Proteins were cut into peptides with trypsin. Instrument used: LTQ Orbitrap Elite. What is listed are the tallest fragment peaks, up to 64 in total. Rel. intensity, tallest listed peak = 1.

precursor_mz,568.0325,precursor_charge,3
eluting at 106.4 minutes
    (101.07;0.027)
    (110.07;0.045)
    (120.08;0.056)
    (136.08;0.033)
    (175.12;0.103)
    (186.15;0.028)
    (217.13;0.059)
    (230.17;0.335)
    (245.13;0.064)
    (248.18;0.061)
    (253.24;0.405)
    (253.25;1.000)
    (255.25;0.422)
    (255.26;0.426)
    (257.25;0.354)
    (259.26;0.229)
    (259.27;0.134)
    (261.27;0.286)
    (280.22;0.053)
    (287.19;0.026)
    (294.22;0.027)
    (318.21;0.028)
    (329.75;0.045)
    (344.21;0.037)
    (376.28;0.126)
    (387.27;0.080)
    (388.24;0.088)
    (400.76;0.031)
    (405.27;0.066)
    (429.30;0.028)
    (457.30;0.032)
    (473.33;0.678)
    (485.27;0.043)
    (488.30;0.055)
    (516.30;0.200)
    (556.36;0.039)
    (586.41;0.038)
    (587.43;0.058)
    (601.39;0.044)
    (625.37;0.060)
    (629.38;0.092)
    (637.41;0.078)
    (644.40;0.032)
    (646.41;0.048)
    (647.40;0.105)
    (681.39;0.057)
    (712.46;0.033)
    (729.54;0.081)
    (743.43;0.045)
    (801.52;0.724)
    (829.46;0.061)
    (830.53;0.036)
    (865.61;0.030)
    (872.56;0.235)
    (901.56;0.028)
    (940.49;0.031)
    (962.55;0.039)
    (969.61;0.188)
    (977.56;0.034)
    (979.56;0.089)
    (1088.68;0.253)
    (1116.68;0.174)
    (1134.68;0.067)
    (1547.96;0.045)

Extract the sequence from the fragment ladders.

For the precursor at m/z 568.0325 in charge state 3+, the neutral mass is 1701.076 Da.

From a start of water plus a proton (19.018), the y ions read from the C-terminal end:
y1 376.28: +357.26 = K(+229.16)
y2 473.33: +97.05 = P
y3 586.41: +113.08 = L/I
y5 830.53: +244.12 = possibly F + P, or L/I + M (order not shown)
y6 901.56: +71.03 = A
Last y -> MH+ (whole peptide): 800.52 = unidentified residues

b series from the N-terminal end, starting value H+ (1.007):
b1 587.43: +586.42 = K(+229.16) with the terminal +229.16
b3 801.52: +214.09 = possibly D + V (order not shown)
b4 872.56: +71.04 = A
b5 969.61: +97.05 = P
b6 1116.68: +147.07 = F
Mass difference, last b ion to MH+ minus H2O: 567.39 = unidentified residues

From these steps alone: [TMT6plex]-K[TMT6plex][gap 214.09]APFLPK[TMT6plex]. L stands for leucine or isoleucine, which have the same mass.

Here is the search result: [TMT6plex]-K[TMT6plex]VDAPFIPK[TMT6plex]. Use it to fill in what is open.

VD accounts for the 214.09 gap (calc. 214.095).
Total: 1701.080 Da calculated, 1701.076 Da from the precursor.

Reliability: firm, 99%
Ions assigned: imm(F) 120.08 | cleaved tag 230.17 | b1^2 294.22 | y1 376.28 | y2 473.33 | y3 586.41 | b1 587.43 | b3 801.52 | y5 830.53 | b4 872.56 | y6 901.56 | b5 969.61 | a6 1088.68 | b6 1116.68